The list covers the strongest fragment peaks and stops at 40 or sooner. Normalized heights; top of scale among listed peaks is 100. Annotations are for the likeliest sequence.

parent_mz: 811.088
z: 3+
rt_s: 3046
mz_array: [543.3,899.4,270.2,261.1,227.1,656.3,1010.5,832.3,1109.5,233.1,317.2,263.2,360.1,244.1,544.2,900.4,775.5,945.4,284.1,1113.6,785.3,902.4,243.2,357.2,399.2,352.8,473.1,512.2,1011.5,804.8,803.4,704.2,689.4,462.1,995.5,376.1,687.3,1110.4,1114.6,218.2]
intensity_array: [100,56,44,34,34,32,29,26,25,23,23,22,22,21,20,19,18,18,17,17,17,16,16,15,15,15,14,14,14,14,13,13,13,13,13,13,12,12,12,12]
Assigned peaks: 317.2 y_3; 543.3 y_5; 656.3 y_6; 785.3 y_7; 899.4 y_8; 1113.6 y_10; 227.1 b_2; 244.1 b_4++; 945.4 b_16++; 243.2 y_2-NH3; 902.4 a_8; 687.3 b_6 or y_12++; 544.2 y_5 isotope; 900.4 y_8 isotope; 1114.6 y_10 isotope
Suggested sequence: LIPYVTNEQIM[Oxidation]DVNELPEGIK (0.90)
Modified residues: oxidation on M11
Formula: C108H175N25O36S
Intensity explained: 47%
Stretches of unproven order: P3-Y4, V5-M11, D12-V13, P17-E18, G19-K21

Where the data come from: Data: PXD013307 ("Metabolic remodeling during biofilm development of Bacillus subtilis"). The material is from Bacillus subtilis subsp. subtilis NCIB 3610 = ATCC 6051 = DSM 10. Recorded for this sample: strain: NCIB 3610; material: pellicle biofilm cells; time: 32 h. enzyme=trypsin. Fragment ions were generated by HCD. Fragments were measured at unit resolution, so match them within 0.5 m/z.